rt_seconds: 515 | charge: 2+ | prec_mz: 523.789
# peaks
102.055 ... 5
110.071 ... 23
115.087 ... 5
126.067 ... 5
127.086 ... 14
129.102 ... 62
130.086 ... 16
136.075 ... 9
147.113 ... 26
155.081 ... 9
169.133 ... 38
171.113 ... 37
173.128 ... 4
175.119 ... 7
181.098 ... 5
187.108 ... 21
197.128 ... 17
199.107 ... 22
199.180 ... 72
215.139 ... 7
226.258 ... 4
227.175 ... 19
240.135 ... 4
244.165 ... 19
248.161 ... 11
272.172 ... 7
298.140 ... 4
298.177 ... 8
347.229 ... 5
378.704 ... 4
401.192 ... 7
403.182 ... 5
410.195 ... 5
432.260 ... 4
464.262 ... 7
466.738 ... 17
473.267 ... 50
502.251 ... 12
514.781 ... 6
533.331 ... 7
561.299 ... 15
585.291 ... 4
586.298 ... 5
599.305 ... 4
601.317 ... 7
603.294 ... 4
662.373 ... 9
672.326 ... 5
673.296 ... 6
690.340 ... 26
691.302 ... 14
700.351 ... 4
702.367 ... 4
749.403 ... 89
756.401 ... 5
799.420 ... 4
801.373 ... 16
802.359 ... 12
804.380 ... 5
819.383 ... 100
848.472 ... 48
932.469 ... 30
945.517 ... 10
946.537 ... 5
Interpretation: TPVSEK[Carboxymethyl]VTK
Match confidence: likely
Close rivals: none close
Measured neutral mass: 1045.563 Da
Marked peaks: 102.055 is imm. E, 129.102 is y1-H2O, 130.086 is y1-NH3, 147.113 is y1, 171.113 is a2, 181.098 is b2-H2O, 199.107 is b2, 248.161 is y2, 298.177 is b3, 347.229 is y3, 403.182 is SEK[Carboxymethyl] internal, 464.262 is y8-H2O 2+, 473.267 is y8 2+, 502.251 is VSEK[Carboxymethyl] internal, 514.781 is prec-H2O 2+, 533.331 is y4, 599.305 is PVSEK[Carboxymethyl] internal, 662.373 is y5, 700.351 is b6, 749.403 is y6, 799.420 is b7, 848.472 is y7, 945.517 is y8

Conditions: The sample originates from Homo sapiens. Recorded for this sample: material: ancient tooth. For digestion, trypsin was used. Which instrument? Orbitrap Exploris 480.